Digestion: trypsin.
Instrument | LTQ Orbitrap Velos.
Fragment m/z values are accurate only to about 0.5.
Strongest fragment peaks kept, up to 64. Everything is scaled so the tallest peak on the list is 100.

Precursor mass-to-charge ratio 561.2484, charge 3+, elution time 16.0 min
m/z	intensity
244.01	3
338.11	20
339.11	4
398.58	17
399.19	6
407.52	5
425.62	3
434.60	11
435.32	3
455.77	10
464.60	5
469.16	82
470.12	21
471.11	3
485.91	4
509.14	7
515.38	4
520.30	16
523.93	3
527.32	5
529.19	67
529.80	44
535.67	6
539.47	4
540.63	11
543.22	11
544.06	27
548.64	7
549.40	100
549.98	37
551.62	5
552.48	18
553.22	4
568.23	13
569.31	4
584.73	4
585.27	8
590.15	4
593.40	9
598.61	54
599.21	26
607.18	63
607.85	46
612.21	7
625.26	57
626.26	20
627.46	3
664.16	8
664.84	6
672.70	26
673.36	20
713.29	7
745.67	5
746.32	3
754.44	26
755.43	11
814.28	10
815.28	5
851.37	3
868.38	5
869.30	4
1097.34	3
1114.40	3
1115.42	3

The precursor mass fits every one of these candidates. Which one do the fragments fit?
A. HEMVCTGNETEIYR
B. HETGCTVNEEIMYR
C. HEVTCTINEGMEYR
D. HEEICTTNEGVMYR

It's D: HEEICTTNEGVMYR.

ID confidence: 99%
Ion assignments: y(2) at 338.11, b(7)-H2O++ at 398.58, y(7)++ at 434.60, b(8)-H2O++ at 455.77, b(8)++ at 464.60, y(3) at 469.16, y(3) iso1 at 470.12, b(4) at 509.14, b(9)-H2O++ at 520.30, b(9)++ at 529.19, y(9)++ at 535.67, y(4) at 568.23, y(4) iso1 at 569.31, b(11)++ at 607.18, b(5) at 612.21, y(5) at 625.26, y(5) iso1 at 626.26, b(12)++ at 672.70, b(6) at 713.29, b(13)++ or y(6) at 754.44, b(7) at 814.28, b(7) iso1 at 815.28, y(7)-NH3 at 851.37, y(7) at 868.38, b(10)-NH3 at 1097.34, b(10) at 1114.40